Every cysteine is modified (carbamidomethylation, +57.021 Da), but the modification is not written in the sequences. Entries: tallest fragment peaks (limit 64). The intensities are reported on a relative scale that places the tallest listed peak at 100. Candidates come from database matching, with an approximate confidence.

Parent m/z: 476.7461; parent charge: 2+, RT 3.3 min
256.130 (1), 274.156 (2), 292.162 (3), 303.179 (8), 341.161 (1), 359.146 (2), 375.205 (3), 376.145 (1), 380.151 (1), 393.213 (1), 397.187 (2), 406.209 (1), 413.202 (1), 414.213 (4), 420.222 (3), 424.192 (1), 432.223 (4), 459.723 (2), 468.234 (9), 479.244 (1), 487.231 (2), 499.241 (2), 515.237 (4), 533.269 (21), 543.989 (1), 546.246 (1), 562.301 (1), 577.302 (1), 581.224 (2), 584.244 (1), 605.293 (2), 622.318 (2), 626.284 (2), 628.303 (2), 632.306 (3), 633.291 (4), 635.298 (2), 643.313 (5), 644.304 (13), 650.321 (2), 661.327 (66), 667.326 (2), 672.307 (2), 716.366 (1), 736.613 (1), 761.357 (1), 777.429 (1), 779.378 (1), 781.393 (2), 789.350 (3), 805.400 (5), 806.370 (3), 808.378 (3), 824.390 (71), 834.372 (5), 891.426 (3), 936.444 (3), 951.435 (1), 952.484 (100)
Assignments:
303.179	y2 +QR
432.223	y3 +E
533.269	y4 +T
661.327	y5 +Q
824.390	y6 +Y
292.162	b2 +KY
420.222	b3 +Q
650.321	b5 +TE
414.213	y3-H2O
643.313	y5-H2O
644.304	y5-NH3
806.370	y6-H2O
274.156	b2-H2O
632.306	b5-H2O
633.291	b5-NH3
761.357	b6-NH3
622.318	a5
468.234	p-NH3++
952.484	p
Assignment: KYQTEQR (confidence 0.99)
Precursor mass error: +0.3 ppm | Intensity explained: 81% | Backbone bonds with an ion: 5 of 6 | Order taken from the database: Q6-R7

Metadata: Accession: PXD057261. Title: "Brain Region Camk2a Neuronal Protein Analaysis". The sample was sourced from Mus musculus. The digesting enzyme was trypsin. Run on timsTOF Pro.